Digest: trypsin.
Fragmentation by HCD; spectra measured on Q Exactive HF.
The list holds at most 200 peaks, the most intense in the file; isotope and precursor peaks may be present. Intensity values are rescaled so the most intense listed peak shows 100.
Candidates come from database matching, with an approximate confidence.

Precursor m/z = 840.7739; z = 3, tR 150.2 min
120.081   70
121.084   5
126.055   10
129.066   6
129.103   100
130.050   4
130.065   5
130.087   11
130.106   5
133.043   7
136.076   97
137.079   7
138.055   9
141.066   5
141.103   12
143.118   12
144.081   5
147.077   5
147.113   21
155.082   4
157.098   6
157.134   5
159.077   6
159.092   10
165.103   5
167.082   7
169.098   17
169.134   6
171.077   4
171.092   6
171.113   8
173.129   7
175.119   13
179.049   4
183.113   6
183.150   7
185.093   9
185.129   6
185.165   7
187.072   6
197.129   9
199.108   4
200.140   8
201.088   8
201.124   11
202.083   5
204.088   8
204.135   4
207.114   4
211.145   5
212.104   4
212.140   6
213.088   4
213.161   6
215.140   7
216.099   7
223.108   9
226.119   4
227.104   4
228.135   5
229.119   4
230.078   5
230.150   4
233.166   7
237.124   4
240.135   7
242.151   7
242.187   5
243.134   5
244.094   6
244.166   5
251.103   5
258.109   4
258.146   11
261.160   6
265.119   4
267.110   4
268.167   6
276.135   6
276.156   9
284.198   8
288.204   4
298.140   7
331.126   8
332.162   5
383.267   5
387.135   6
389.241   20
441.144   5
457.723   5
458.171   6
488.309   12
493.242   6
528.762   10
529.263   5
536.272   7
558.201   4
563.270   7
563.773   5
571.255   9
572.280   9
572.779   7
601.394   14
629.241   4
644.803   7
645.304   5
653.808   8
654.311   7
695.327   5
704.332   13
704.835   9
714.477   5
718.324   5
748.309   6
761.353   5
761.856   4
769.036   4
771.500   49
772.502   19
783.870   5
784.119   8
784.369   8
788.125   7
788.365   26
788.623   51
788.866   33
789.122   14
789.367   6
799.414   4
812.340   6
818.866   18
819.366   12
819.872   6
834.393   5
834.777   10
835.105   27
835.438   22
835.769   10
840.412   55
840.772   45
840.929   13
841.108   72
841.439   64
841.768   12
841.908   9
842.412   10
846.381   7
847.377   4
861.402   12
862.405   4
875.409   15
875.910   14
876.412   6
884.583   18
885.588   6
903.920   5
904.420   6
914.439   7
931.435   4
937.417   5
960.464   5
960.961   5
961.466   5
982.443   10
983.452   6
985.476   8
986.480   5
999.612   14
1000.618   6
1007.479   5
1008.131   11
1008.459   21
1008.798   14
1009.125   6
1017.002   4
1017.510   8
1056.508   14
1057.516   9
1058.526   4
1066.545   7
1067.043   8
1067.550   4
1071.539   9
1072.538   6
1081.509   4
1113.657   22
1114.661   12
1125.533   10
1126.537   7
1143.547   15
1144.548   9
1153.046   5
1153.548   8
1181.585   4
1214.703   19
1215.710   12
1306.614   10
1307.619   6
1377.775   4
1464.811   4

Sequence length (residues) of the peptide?
Peptide length = 22 residues.

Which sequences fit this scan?
  IKHEQYDAASYTNDIGILVLEK, 99%

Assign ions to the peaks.
129.103,y1-H2O
130.087,y1-NH3
136.076,imm(Y)
137.079,imm(Y) M+1
141.066,internal-AS-H2O
143.118,internal-IG-CO
147.113,y1
159.077,internal-AS
171.113,internal-IG
185.165,internal-LV-CO
187.072,internal-DA
201.124,internal-DI-CO
202.083,internal-ND-CO
213.161,internal-LV
215.140,internal-LE-CO
216.099,internal-TN
223.108,internal-SY-CO
229.119,internal-DI
230.078,internal-ND
237.124,internal-YT-CO
242.187,b2
243.134,internal-LE
251.103,internal-SY
258.109,internal-EQ
258.146,y2-H2O
265.119,internal-YT
267.110,internal-HE
276.156,y2
284.198,internal-IGI
331.126,internal-TND
383.267,internal-GILV
389.241,y3
457.723,b7^2
488.309,y4
493.242,b8^2
528.762,b9^2
529.263,b9^2 M+1
563.270,b10-H2O^2
563.773,b10-H2O^2 M+1
572.280,b10^2
572.779,b10^2 M+1
601.394,y5
644.803,b11-H2O^2
645.304,b11-H2O^2 M+1
653.808,b11^2
654.311,b11^2 M+1
695.327,b12-H2O^2
704.332,b12^2
704.835,b12^2 M+1
714.477,y6
761.353,b13^2
761.856,b13^2 M+1
771.500,y7
772.502,y7 M+1
799.414,b6
818.866,b14^2
819.366,b14^2 M+1
819.872,b14^2 M+2
834.777,precursor-H2O^3
835.105,precursor-NH3^3
835.438,precursor-NH3^3 M+1
835.769,precursor-NH3^3 M+2
840.772,precursor^3
841.108,precursor^3 M+1
841.439,precursor^3 M+2
841.768,precursor^3 M+3
875.409,b15^2
875.910,b15^2 M+1
876.412,b15^2 M+2
884.583,y8
885.588,y8 M+1
903.920,b16^2
904.420,b16^2 M+1
914.439,b7
960.464,b17^2
960.961,b17^2 M+1
961.466,b17^2 M+2
985.476,b8
986.480,b8 M+1
999.612,y9
1000.618,y9 M+1
1017.002,b18^2
1017.510,b18^2 M+1
1056.508,b9
1057.516,b9 M+1
1058.526,b9 M+2
1066.545,b19^2
1067.043,b19^2 M+1
1067.550,b19^2 M+2
1071.539,y19^2
1113.657,y10
1114.661,y10 M+1
1125.533,b10-H2O
1126.537,b10-H2O M+1
1143.547,b10
1144.548,b10 M+1
1214.703,y11
1215.710,y11 M+1
1306.614,b11
1307.619,b11 M+1
1377.775,y12
1464.811,y13